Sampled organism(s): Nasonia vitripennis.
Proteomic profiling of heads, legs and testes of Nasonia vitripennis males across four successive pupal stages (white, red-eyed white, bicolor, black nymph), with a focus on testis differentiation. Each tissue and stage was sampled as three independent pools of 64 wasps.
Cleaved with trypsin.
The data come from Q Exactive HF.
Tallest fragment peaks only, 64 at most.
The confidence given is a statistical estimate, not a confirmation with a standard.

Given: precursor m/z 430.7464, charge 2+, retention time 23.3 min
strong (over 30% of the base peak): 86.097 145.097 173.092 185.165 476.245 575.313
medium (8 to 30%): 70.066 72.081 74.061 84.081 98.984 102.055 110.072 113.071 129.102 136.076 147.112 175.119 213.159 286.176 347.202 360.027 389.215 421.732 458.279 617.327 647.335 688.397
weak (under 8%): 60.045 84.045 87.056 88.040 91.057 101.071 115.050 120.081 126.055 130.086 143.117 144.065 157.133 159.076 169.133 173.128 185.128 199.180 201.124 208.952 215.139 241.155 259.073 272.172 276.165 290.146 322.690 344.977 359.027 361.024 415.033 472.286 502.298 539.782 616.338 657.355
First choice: TALVEATR (99%)
Modified residues: none
Molecular formula: C36H65N11O13
Theoretical neutral mass: 859.4763 Da
Precursor error: +2.2 ppm
Bonds covered: 6 of 7
From protein: Tripeptidyl-peptidase 2 (100122357, A0A7M7IQV3)
Location: 144-151
Protein's organism: Nasonia vitripennis
Identified fragments:
175.119 y1
276.165 y2
347.202 y3
476.245 y4
575.313 y5
688.397 y6
173.092 b2
286.176 b3
74.061 a1
145.097 a2
157.133 internal-AL-28
185.128 internal-AL
185.165 internal-LV-28
213.159 internal-LV
72.081 immonium V
84.045 immonium E-18
86.097 immonium L/I
102.055 immonium E